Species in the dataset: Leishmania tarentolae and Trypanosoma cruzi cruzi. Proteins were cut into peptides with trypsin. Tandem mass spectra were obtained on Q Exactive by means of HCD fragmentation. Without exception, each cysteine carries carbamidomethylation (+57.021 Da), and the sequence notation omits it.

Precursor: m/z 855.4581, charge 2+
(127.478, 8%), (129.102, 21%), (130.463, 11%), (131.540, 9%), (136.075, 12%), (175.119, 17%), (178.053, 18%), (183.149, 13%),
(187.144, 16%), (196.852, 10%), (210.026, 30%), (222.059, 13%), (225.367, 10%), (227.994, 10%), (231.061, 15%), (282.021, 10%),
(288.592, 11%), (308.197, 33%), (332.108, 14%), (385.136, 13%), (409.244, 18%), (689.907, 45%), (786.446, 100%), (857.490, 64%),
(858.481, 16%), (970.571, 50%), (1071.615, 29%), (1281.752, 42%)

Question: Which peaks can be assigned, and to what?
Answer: 175.119 -> y1 +R | 786.446 -> y7 | 857.490 -> y8 +A | 970.571 -> y9 +L | 1071.615 -> y10 +T | 1281.752 -> y12 +PL | 689.907 -> y13^2+ +P | 231.061 -> b2 +DD | 332.108 -> b3 +T | 308.197 -> int(PPL) | 409.244 -> int(TPPL)

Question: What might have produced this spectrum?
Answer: {"DDTPPLTLAPALTQTR": "99%"}

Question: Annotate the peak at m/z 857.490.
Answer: The annotation at m/z 857.490 is y8, which stands for the last 8 residues (APALTQTR), charge 1+.

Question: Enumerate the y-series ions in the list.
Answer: y1, y7, y8, y9, y10, y12 and y13.

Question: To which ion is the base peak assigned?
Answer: The peak at m/z 786.446 belongs to y7, i.e. the last 7 residues (PALTQTR), charge 1+.